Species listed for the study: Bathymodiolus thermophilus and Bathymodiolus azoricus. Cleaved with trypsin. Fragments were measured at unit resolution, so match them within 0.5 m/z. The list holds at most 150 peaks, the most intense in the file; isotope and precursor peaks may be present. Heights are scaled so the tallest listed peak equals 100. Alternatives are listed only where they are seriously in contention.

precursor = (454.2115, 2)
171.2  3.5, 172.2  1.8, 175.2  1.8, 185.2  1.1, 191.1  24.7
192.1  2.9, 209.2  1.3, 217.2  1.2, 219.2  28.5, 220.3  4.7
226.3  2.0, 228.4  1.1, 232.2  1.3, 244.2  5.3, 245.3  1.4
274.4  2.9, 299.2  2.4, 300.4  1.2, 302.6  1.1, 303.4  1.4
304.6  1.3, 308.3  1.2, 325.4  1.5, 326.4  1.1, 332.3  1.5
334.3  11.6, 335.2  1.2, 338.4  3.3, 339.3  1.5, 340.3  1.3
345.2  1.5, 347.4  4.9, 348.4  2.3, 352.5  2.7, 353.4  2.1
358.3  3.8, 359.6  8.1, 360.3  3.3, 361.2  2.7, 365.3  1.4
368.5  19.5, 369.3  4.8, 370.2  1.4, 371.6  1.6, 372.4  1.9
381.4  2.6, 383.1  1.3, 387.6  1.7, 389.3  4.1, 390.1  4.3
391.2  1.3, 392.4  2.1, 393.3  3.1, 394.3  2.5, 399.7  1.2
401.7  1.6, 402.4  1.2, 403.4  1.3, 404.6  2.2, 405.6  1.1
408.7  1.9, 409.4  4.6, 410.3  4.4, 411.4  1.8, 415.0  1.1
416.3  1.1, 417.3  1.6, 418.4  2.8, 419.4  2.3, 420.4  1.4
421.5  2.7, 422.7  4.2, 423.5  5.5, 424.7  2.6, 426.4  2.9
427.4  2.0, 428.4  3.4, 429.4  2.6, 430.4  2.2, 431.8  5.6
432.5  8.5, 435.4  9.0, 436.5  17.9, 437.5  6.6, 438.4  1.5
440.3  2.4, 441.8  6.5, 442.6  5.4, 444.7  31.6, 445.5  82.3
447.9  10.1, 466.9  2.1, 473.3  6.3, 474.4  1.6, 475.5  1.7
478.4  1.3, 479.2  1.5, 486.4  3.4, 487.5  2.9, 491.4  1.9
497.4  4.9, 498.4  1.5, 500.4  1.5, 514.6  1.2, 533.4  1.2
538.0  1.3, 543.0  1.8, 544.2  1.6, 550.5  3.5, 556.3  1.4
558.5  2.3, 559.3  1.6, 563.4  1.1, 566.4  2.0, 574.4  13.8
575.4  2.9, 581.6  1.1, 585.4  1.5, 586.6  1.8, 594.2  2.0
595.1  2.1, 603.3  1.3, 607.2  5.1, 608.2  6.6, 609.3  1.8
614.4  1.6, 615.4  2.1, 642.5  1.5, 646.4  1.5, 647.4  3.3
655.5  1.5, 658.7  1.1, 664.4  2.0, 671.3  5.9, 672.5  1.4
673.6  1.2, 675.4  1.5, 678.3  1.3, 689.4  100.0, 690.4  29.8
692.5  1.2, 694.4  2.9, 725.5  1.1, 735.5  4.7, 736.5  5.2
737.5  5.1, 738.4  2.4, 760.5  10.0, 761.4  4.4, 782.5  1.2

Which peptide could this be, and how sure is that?
  FADTDNPK (prob. 99%)

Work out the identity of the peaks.
  191.1 a2
  219.2 b2
  226.3 y2-H2O
  244.2 y2
  334.3 b3
  358.3 y3
  435.4 b4
  445.5 p-H2O^2
  473.3 y4
  474.4 y4 iso1
  574.4 y5
  575.4 y5 iso1
  671.3 y6-H2O
  672.5 y6-H2O iso1
  689.4 y6
  690.4 y6 iso1
  760.5 y7

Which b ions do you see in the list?
b2, b3 and b4.